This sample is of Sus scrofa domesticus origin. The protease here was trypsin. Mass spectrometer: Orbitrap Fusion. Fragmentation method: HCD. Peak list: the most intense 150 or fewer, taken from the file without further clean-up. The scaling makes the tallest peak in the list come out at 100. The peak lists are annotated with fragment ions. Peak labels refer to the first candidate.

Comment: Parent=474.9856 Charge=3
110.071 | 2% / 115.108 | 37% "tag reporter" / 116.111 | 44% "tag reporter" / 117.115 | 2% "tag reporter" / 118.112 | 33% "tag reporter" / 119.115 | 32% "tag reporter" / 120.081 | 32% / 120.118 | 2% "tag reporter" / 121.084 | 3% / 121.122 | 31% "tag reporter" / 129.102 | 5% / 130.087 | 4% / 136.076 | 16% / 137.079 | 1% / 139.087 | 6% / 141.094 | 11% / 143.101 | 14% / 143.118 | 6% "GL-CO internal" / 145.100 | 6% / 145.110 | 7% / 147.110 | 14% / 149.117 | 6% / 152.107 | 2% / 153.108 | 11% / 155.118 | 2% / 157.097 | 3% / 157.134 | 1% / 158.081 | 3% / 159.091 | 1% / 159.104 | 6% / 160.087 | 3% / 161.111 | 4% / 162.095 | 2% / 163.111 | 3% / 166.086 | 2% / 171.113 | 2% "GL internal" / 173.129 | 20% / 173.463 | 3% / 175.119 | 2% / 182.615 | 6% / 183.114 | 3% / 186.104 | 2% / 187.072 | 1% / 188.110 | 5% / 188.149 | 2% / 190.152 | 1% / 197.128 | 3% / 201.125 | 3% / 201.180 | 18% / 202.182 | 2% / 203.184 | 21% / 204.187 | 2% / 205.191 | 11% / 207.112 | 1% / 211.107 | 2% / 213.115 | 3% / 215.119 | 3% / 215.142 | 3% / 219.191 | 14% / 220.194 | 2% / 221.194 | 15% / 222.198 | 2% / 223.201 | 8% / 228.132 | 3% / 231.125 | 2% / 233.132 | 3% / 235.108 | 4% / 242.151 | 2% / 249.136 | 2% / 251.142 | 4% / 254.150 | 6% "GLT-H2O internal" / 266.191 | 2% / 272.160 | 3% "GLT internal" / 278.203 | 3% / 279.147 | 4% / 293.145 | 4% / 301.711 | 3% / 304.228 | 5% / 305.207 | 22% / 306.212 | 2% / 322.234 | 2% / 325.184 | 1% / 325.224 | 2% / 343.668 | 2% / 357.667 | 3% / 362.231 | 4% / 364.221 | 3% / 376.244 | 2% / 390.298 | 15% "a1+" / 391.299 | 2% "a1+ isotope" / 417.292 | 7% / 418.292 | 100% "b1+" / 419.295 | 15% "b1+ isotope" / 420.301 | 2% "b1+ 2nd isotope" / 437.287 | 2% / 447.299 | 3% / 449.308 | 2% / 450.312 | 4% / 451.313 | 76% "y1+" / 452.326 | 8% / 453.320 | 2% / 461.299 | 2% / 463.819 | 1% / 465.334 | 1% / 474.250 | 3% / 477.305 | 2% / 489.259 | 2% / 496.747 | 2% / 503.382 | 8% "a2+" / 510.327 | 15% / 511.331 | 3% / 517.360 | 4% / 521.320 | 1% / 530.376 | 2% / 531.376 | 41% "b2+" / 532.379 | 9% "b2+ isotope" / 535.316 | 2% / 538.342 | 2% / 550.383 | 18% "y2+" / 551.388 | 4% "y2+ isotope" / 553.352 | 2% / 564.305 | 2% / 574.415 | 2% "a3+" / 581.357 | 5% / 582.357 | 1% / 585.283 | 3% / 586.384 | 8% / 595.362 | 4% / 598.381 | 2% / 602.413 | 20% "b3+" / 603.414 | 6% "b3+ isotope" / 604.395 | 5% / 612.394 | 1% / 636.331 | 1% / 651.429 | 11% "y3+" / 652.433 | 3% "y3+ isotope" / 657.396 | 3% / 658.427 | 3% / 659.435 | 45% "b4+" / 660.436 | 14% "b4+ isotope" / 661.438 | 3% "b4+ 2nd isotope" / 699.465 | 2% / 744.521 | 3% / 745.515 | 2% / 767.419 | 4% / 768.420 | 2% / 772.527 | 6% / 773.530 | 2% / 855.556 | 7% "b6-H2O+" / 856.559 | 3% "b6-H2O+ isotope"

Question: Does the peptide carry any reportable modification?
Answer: Yes; an iTRAQ 8-plex tag on the N-terminus and an iTRAQ 8-plex tag on K8.

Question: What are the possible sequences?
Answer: (itraq8)-LLAGLTVK(itraq8)
ID confidence: 0.99

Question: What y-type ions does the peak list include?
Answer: y1, y2 and y3.